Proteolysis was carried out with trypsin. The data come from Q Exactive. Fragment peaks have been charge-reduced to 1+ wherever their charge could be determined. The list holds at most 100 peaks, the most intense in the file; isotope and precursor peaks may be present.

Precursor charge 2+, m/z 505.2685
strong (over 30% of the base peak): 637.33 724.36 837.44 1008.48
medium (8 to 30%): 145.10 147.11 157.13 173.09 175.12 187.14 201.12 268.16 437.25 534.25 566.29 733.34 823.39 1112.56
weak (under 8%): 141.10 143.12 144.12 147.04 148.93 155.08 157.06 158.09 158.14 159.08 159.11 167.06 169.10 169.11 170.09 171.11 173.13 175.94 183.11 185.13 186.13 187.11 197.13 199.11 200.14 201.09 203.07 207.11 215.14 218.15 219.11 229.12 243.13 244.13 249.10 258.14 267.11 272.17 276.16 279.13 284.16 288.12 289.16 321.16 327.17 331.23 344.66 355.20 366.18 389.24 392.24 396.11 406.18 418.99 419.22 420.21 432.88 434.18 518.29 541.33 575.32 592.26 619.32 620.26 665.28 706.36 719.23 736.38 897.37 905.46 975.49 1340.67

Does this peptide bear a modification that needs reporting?
None to report.

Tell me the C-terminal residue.
Arginine (R).

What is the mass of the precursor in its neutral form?
1008.522 Da; that is (m/z − 1.00728) times 2.

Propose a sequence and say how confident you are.
* ATLSAEVYR (secure, 99%)

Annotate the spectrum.
y6 (724.36); y7 (837.44); y5 (637.33); a2 (145.10); y4 (566.29); b2 (173.09); y1 (175.12); int. LS (201.12); int. TL-CO (187.14); y3 (437.25); b3-H2O (268.16); int. TL (215.14); b2-H2O (155.08); y6-H2O (706.36); int. TL-H2O (197.13); y2-NH3 (321.16); int. LS-H2O (183.11); y7^2 (419.22); y1-NH3 (158.09); int. AE (201.09); int. LS-CO (173.13); int. SAE (288.12); y5-H2O (619.32); int. SA (159.08); b4-H2O (355.20); int. EV (229.12)

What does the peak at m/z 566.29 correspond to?
For m/z 566.29, the assignment is y4: the last 4 residues (EVYR), charge 1+.

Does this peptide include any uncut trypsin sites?
Zero.

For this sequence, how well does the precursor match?
Calculation gives m/z 505.2693, hence an error of -1.5 ppm.

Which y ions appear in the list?
y1, y3, y4, y5, y6 and y7.